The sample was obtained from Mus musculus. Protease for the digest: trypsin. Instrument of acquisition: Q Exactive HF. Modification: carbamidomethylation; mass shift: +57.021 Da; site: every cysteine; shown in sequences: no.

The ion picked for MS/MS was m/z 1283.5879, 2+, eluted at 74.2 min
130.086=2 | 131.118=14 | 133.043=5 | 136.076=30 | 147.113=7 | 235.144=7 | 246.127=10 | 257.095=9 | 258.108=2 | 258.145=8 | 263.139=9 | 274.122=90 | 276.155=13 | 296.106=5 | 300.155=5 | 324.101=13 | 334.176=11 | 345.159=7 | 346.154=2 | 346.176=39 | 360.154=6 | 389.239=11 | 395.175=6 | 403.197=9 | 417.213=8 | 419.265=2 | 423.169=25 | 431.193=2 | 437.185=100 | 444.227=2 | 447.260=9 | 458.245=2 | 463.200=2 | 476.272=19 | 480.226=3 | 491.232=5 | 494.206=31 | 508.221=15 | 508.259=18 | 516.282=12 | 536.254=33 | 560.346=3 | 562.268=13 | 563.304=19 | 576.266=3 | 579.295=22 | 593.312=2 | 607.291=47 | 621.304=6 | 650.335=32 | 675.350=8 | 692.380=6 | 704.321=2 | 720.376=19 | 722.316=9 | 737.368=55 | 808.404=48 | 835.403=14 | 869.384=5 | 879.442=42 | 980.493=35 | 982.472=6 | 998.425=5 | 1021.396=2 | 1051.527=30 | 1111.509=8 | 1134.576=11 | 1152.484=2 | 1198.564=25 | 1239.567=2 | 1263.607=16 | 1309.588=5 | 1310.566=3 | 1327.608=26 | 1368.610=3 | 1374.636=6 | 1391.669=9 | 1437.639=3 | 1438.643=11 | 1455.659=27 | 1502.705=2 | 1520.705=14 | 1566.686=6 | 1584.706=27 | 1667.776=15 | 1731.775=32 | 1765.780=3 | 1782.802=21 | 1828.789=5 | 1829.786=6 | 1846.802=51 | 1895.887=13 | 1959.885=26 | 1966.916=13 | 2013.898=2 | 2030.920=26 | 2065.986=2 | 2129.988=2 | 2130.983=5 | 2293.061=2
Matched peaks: {"130.086": "y1-NH3", "133.043": "imm(C(cam))", "136.076": "imm(Y)", "147.113": "y1", "235.144": "internal YV-CO", "246.127": "a2", "258.108": "internal EQ", "258.145": "y2-H2O", "263.139": "internal YV", "274.122": "b2", "276.155": "y2", "296.106": "internal CY-CO", "300.155": "internal ALD", "324.101": "internal CY", "334.176": "internal YVA", "389.239": "y3", "423.169": "internal CYV", "437.185": "b3", "447.260": "internal YVAL", "476.272": "y4", "494.206": "internal CYVA", "508.259": "a4", "536.254": "b4", "563.304": "y5", "579.295": "a5", "607.291": "b5", "650.335": "y6", "692.380": "a6", "720.376": "b6", "737.368": "y7", "808.404": "y8", "835.403": "b7", "879.442": "y9", "980.493": "y10", "982.472": "b8", "1051.527": "y11", "1111.509": "b9", "1198.564": "y12", "1239.567": "b10", "1263.607": "y13-CH4SO", "1309.588": "y13-H2O", "1327.608": "y13", "1368.610": "b11", "1391.669": "y14-CH4SO", "1438.643": "y14-NH3", "1455.659": "y14", "1520.705": "y15-CH4SO", "1566.686": "y15-H2O", "1584.706": "y15", "1667.776": "y16-CH4SO", "1731.775": "y16", "1782.802": "y17-CH4SO", "1828.789": "y17-H2O", "1829.786": "y17-H2O+i", "1846.802": "y17", "1895.887": "y18-CH4SO", "1959.885": "y18", "1966.916": "y19-CH4SO", "2013.898": "y19-NH3", "2030.920": "y19", "2065.986": "y20-CH4SO", "2129.988": "y20", "2293.061": "y21"}
Call: LCYVALDFEQEM(+15.99)ATAASSSSLEK
Certainty: 99%
Molecular formula: C109H172N26O41S2
Calculated mass: 2565.1615 Da
Share of listed intensity explained: 84%
Neutral mass: 2565.161 Da
Order taken from the database: L1-C2